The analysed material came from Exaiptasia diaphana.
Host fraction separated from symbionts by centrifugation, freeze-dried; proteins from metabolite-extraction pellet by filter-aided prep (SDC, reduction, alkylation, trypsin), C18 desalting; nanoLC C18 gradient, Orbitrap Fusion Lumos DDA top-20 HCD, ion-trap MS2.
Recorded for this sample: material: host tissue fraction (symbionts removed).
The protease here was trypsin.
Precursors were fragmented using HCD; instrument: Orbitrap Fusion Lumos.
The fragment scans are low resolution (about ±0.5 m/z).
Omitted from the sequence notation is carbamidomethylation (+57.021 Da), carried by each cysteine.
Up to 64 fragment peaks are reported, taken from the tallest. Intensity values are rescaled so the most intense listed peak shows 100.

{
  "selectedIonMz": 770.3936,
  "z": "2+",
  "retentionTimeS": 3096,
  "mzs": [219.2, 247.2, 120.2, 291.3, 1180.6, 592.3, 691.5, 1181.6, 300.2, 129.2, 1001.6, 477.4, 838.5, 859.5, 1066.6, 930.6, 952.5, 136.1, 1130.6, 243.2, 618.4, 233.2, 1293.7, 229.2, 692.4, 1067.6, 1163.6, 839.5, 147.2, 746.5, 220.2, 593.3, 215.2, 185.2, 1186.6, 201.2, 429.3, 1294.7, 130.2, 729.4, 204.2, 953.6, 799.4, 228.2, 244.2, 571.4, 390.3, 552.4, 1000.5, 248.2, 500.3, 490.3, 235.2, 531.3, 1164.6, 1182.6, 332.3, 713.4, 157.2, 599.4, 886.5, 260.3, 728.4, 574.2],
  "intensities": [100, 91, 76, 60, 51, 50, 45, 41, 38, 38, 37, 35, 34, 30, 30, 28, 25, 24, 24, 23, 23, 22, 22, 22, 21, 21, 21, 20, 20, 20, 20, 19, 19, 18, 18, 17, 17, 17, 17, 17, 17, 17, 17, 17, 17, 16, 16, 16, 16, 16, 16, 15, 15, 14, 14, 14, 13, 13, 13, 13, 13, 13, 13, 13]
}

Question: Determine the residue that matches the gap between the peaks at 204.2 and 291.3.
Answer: The gap is 87.1, which matches serine (S), residue mass 87.0.

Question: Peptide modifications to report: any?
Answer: No, none to report.

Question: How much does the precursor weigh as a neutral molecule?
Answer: 1538.773 Da. Working: subtract the proton mass 1.00728 from the m/z, then multiply by 2.

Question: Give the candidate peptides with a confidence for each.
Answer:
1) VFINNNFVDSVSGK - 99%

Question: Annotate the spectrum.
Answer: 120.2 = immonium F, 129.2 = y1-H2O, 147.2 = y1, 204.2 = y2, 219.2 = a2, 229.2 = b2-H2O, 247.2 = b2, 291.3 = y3, 332.3 = a3, 390.3 = y4, 477.4 = y5, 571.4 = b5-NH3, 592.3 = y6, 593.3 = y6 iso1, 691.5 = y7, 692.4 = y7 iso1, 838.5 = y8, 839.5 = y8 iso1, 930.6 = b8-H2O, 952.5 = y9, 953.6 = y9 iso1, 1066.6 = y10, 1067.6 = y10 iso1, 1163.6 = y11-NH3, 1164.6 = y11-NH3 iso1, 1180.6 = y11, 1181.6 = y11 iso1, 1293.7 = y12, 1294.7 = y12 iso1

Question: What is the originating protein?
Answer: aldehyde dehydrogenase (NAD(+)) (A0A913Y8K8), residues 46 to 59.